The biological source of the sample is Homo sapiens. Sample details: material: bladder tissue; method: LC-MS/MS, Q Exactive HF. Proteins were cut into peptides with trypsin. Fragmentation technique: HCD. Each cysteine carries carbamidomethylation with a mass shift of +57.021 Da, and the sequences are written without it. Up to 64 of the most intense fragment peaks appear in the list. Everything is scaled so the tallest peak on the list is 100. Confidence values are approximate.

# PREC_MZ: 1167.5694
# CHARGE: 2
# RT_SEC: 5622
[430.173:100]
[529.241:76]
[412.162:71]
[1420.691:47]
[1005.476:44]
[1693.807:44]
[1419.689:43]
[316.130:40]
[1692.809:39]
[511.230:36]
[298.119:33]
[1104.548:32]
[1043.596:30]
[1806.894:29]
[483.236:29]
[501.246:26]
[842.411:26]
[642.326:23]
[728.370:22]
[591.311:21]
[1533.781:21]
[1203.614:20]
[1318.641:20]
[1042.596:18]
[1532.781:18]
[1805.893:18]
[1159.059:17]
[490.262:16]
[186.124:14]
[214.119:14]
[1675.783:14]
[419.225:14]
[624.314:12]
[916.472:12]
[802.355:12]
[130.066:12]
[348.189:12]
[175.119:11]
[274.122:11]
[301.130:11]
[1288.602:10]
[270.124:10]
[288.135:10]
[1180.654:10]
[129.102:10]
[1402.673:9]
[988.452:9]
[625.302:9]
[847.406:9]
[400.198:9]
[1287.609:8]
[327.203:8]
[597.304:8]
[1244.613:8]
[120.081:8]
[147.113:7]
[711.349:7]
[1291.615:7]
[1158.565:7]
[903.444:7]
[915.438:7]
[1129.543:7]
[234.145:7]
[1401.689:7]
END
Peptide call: EWNVICITDVVYNHTAANSK
Match confidence: good
Lower-ranked matches: nothing close
Chemical formula: C102H156N28O33S
Error: +5.7 ppm
Share of listed intensity explained: 85%
Bonds covered: 18 of 19
Protein: Glycogen debranching enzyme (AGL, P35573)
Position in protein: 207-226
Taxon: Homo sapiens
Measured neutral mass: 2333.124 Da
Fragment annotation: 430.173 b3; 529.241 b4; 412.162 b3-H2O; 1420.691 y13 13C; 1005.476 y9; 1693.807 y15 13C; 1419.689 y13; 316.130 b2; 1692.809 y15; 511.230 b4-H2O; 298.119 b2-H2O; 1104.548 y10; 1806.894 y16 13C; 501.246 a4; 842.411 y8; 642.326 b5; 728.370 y7; 591.311 y6; 1533.781 y14 13C; 1203.614 y11; 1318.641 y12; 1532.781 y14; 1805.893 y16; 1159.059 precursor-NH3++; 490.262 y5; 186.124 internal NV-CO; 214.119 internal NV; 1675.783 y15-NH3; 419.225 y4; 624.314 b5-H2O; 802.355 b6; 348.189 y3; 274.122 internal IC; 301.130 internal WN; 288.135 a2; 129.102 y1-H2O; 1402.673 y13-NH3; 988.452 y9-NH3; 625.302 b5-NH3; 400.198 internal WNV; 327.203 internal NVI; 147.113 y1; 711.349 y7-NH3; 1158.565 precursor-H2O++; 903.444 y16++; 915.438 b7; 234.145 y2; 1401.689 y13-H2O